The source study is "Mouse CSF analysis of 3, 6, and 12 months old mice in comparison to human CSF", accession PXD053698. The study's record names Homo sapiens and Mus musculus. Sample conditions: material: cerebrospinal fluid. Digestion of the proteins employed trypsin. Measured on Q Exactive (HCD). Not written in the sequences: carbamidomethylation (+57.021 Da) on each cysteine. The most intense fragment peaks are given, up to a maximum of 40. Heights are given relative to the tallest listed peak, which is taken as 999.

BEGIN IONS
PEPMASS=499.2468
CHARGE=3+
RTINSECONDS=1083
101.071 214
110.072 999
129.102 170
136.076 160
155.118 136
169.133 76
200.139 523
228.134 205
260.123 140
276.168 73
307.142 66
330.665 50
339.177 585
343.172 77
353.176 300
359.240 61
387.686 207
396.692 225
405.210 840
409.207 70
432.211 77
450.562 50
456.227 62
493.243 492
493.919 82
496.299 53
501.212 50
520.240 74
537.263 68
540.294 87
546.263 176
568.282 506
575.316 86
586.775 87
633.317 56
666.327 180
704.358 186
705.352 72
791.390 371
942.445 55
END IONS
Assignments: y7 = 705.352; y7(2+) = 353.176; y8(2+) +S = 396.692; b6 = 704.358; b7 +S = 791.390; y1-18 = 129.102; b5-17 = 540.294; b7-17(2+) = 387.686; p-18(3+) = 493.243; int TTG = 260.123; imm Q = 101.071
Match: KMPLSM(+15.99)SNTTGGQK (35%) / KM(+15.99)PLSMSNTTGGQK (25%)
Same sequence; the site is what is uncertain.